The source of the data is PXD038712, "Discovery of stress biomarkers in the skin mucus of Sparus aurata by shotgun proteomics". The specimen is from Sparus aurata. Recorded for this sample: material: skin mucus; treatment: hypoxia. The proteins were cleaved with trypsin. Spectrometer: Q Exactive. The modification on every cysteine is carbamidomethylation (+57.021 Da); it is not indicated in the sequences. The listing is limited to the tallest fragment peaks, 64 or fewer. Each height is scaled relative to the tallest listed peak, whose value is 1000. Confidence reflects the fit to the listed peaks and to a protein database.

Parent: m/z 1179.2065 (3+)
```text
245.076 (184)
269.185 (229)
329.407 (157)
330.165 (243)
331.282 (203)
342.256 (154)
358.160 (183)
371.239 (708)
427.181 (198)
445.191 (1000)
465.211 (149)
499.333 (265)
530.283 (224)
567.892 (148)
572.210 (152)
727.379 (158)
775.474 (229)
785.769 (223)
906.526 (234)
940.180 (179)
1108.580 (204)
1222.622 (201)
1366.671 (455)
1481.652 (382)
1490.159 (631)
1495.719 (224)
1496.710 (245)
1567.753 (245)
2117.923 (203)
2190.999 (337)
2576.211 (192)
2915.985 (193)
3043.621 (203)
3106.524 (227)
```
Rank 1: SLEDIPEWNFDGSSTYQAEGSNSDMYLKPVR, fairly confident, 90%
Modified residues: none
Theoretical neutral mass: 3534.5885 Da
Mass error: +2.6 ppm
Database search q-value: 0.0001
From protein: Glutamine synthetase (LOC115592361, A0A671YVC0)
Protein's organism: Sparus aurata
Neutral mass: 3534.598 Da
Order not shown by the fragments: S1-E3, I5-A18, G20-S21, S23-D24, Y26-L27, P29-R31
Assignments:
internal-ED	245.076
b3	330.165
internal-LED	358.160
y3	371.239
b4-H2O	427.181
b4	445.191
y4	499.333
y6	775.474
y7	906.526
y9	1108.580
y10	1222.622
y12	1366.671
y13	1495.719
y13 isotope	1496.710